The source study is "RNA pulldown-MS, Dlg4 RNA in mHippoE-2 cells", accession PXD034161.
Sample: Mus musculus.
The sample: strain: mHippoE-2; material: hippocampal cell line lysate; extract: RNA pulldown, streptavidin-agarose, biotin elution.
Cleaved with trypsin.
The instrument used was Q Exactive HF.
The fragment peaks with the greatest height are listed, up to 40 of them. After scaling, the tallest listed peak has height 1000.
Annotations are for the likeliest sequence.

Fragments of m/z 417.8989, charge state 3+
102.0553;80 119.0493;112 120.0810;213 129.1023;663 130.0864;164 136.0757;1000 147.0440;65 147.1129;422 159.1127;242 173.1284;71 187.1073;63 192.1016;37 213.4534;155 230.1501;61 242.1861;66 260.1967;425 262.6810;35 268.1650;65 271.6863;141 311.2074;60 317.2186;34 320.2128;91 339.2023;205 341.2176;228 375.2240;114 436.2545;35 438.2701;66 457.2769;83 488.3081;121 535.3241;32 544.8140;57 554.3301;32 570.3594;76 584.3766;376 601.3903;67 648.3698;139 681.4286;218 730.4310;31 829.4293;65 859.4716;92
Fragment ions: 147.1129 y1 +K | 260.1967 y2 +I | 375.2240 y3 +D | 488.3081 y4 +L | 601.3903 y5 +L | 730.4310 y6 +E | 859.4716 y7 +E | 544.8140 y9^2+ +TK | 129.1023 y1-18 | 130.0864 y1-17 | 230.1501 int. TK | 102.0553 imm(E) | 136.0757 imm(Y)
Putative IDs:
1) YTKEELLDIK - confident
PTMs: none; Theoretical neutral mass: 1250.6758 Da; Intensity explained: 52%; Backbone bonds with an ion: 8 of 9; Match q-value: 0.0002; From protein: Eukaryotic translation initiation factor 4E transporter (Eif4enif1, Q9EST3); Residues: 29-38; Observed mass: 1250.675 Da; Stretches of unproven order: T2-K3
Probable second peptide in the scan: LKQSLPPGLAVK (3+, m/z 417.60): 242.1861 b2 | 317.2186 y3 | 457.2769 b4 | 570.3594 b5 | 584.3766 y6 | 681.4286 y7